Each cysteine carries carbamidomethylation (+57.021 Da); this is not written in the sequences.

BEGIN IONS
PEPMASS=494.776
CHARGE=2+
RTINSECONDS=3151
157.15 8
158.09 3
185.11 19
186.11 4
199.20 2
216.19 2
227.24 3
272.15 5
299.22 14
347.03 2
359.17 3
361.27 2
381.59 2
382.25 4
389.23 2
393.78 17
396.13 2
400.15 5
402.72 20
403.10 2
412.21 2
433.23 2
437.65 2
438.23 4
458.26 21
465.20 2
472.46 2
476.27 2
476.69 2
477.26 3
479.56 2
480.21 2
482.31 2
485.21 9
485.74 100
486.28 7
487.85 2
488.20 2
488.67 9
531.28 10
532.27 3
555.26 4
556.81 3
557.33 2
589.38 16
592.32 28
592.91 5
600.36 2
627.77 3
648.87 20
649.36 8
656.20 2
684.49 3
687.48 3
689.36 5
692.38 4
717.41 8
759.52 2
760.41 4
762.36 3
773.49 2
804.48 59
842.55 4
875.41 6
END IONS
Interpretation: LASQMPTLK - 99%
Modifications: none
Elemental formula: C43H77N11O13S
Calculated monoisotopic mass: 987.5423 Da
Intensity explained: 62%
Bond coverage: 7 of 8
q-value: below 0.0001
Protein match: AMP-dependent synthetase/ligase domain-containing protein (AB1Y20_017771, A0AB34JMP8)
Residues: 272-280
Taxon: Prymnesium parvum
Observed mass: 987.537 Da
Residues the ladder does not order: T7-L8
Ions assigned: 157.15 (a2) | 185.11 (b2) | 272.15 (b3) | 359.17 (y6^2+) | 361.27 (y3) | 382.25 (b4-H2O) | 393.78 (y7-H2O^2+) | 400.15 (b4) | 402.72 (y7^2+) | 438.23 (y8^2+) | 458.26 (y4) | 485.74 (p-H2O^2+) | 531.28 (b5) | 532.27 (b5 isotope) | 589.38 (y5) | 600.36 (a6) | 717.41 (y6) | 804.48 (y7) | 842.55 (b8) | 875.41 (y8)

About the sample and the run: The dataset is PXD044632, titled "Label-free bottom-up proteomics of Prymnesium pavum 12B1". Origin (species): Prymnesium parvum. Sample details: strain: 12B1; material: lyophilized cell pellet; extract: tryptic peptides (urea/SDS lysate). Digested with trypsin. Acquisition: CID on Orbitrap Fusion. MS2 resolution: low (0.5 m/z tolerance).